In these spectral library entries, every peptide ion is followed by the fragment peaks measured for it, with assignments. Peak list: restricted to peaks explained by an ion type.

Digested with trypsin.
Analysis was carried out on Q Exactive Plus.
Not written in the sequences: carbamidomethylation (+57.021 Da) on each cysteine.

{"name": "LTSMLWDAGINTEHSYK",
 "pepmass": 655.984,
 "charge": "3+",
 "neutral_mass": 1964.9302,
 "ms2": {"187.144": [999, "a2"], "878.397": [930, "y7"], "1234.566": [919, "y11"], "1048.505": [786, "y9"], "1119.542": [741, "y10"], "159.092": [664, "W immonium"], "215.139": [628, "b2"], "1420.643": [586, "y12"], "219.080": [572, "internal SM"], "710.826": [534, "y12²⁺"], "284.160": [465, "b3-H2O"], "191.085": [371, "internal SM-CO"], "302.115": [371, "internal WD"], "534.267": [370, "y4"], "415.198": [362, "b4-H2O"], "767.369": [351, "y13²⁺"], "702.317": [344, "y12-NH3²⁺"], "764.354": [312, "y6"], "397.207": [301, "y3"], "197.129": [300, "b2-H2O"], "332.163": [280, "internal SML"], "876.905": [277, "y15²⁺ M+1"], "617.790": [268, "y11²⁺"], "560.273": [265, "y10²⁺"], "320.127": [206, "internal TSM"], "991.478": [191, "y8"], "300.171": [190, "internal LW"], "272.175": [186, "internal LW-CO"], "876.403": [183, "y15²⁺"], "147.113": [175, "y1"], "433.211": [157, "b4"], "136.076": [152, "Y immonium"], "663.309": [139, "y5"], "524.756": [130, "y9²⁺"], "926.931": [127, "y16²⁺"], "861.375": [117, "y7-NH3"], "302.171": [114, "b3"], "373.149": [113, "internal WDA"], "1217.542": [111, "y11-NH3"], "1031.481": [109, "y9-NH3"], "832.891": [107, "y14²⁺"], "860.386": [104, "y7-H2O"], "189.087": [89, "internal TS"], "1533.725": [88, "y13"], "518.240": [85, "internal SMLW"], "310.175": [85, "y2"], "405.217": [83, "a4"], "314.151": [55, "internal SML-H2O"], "516.256": [54, "y4-H2O"], "171.076": [54, "internal TS-H2O"]}}
Certainty: 99%

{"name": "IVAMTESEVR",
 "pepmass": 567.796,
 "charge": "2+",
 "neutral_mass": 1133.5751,
 "ms2": {"922.430": [999, "y8"], "185.165": [875, "a2"], "86.097": [854, "L/I immonium"], "213.160": [458, "b2"], "720.353": [333, "y6"], "851.395": [240, "y7"], "284.197": [179, "b3"], "490.262": [114, "y4"], "619.305": [106, "y5"], "1021.501": [103, "y9"], "274.187": [91, "y2"], "257.161": [87, "y2-NH3"], "84.045": [75, "E-H2O immonium"], "175.119": [72, "y1"], "452.713": [50, "y8-H2O²⁺"], "904.414": [47, "y8-H2O"], "171.113": [24, "internal VA"], "351.675": [20, "y6-H2O²⁺"]}}
Certainty: 99%

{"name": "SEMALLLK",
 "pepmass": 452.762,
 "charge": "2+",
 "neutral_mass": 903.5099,
 "ms2": {"189.087": [999, "a2"], "217.082": [648, "b2"], "688.442": [541, "y6"], "86.097": [462, "L/I immonium"], "227.175": [347, "internal LL"], "557.401": [259, "y5"], "316.168": [249, "internal MAL"], "260.197": [206, "y2"], "104.053": [187, "M immonium"], "429.253": [166, "internal MALL"], "147.113": [165, "y1"], "373.281": [145, "y3"], "298.212": [117, "internal ALL"], "340.259": [114, "internal LLL"], "486.364": [110, "y4"], "129.102": [104, "y1-H2O"], "199.180": [92, "internal LL-CO"], "130.086": [74, "y1-NH3"], "203.085": [66, "internal MA"], "84.081": [55, "K-NH3 immonium"], "102.055": [54, "E immonium"], "411.297": [44, "internal ALLL"], "348.122": [40, "b3"], "185.128": [33, "internal AL"], "157.134": [30, "internal AL-CO"], "817.485": [26, "y7"], "242.186": [25, "y2-H2O"], "199.071": [24, "b2-H2O"], "175.090": [22, "internal MA-CO"], "84.045": [21, "E-H2O immonium"], "344.724": [20, "y6²⁺"], "799.468": [10, "y7-H2O"]}}
Certainty: 99%

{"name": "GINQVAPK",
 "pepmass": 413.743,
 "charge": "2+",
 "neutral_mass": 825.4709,
 "ms2": {"143.118": [999, "a2"], "244.166": [307, "y2"], "656.373": [281, "y6"], "86.097": [243, "L/I immonium"], "315.203": [184, "y3"], "243.109": [160, "internal NQ"], "171.113": [160, "b2"], "342.177": [120, "internal NQV"], "70.066": [85, "P immonium"], "147.113": [74, "y1"], "129.103": [73, "y1-H2O"], "72.082": [66, "V immonium"], "87.056": [62, "N immonium"], "84.081": [56, "K-NH3 immonium"], "226.156": [52, "y2-H2O"], "542.329": [40, "y5"], "639.350": [39, "y6-NH3"], "396.186": [32, "b4-NH3"], "285.156": [31, "b3"], "130.086": [28, "y1-NH3"], "84.045": [23, "Q-NH3 immonium"], "525.304": [22, "y5-NH3"], "328.691": [17, "y6²⁺"], "169.097": [15, "internal AP"], "101.071": [13, "Q immonium"], "228.135": [12, "internal IN"], "101.108": [11, "K immonium"], "299.172": [11, "internal QVA"]}}
Certainty: 95%